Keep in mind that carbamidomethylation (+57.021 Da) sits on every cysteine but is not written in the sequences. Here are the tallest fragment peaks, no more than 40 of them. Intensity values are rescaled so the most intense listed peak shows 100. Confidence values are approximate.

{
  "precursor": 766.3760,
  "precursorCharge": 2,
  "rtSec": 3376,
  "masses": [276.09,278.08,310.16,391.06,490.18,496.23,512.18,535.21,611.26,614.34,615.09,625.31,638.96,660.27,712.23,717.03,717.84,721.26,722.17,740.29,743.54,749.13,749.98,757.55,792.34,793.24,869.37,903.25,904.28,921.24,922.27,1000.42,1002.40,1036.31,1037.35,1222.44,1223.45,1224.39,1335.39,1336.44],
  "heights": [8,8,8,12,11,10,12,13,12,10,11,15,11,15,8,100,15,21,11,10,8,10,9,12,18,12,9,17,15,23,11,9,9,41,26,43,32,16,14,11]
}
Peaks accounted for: 278.08 [y2+]; 535.21 [y4+]; 721.26 [y6+]; 792.34 [y7+]; 921.24 [y8+]; 1036.31 [y9+]; 1222.44 [y10+]; 717.03 [y12++]; 310.16 [b3+]; 496.23 [b4+]; 611.26 [b5+]; 740.29 [b6+]; 757.55 [parent-H2O++]; 722.17 [y6+ 13C]; 922.27 [y8+ 13C]; 1037.35 [y9+ 13C]; 1223.45 [y10+ 13C]
Leading candidate: VPIWDEASVQEMK (0.99)
Formula: C68H106N16O22S
Error: -0.9 ppm
Intensity explained: 60%
Bond coverage: 8 of 12
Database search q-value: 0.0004
Precursor neutral mass: 1530.737 Da

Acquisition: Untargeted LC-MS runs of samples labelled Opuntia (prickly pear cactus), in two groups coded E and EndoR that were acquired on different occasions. Digestion enzyme: trypsin. Peptide fragmentation: CID. Low-resolution MS/MS; allow 0.5 m/z on fragment masses.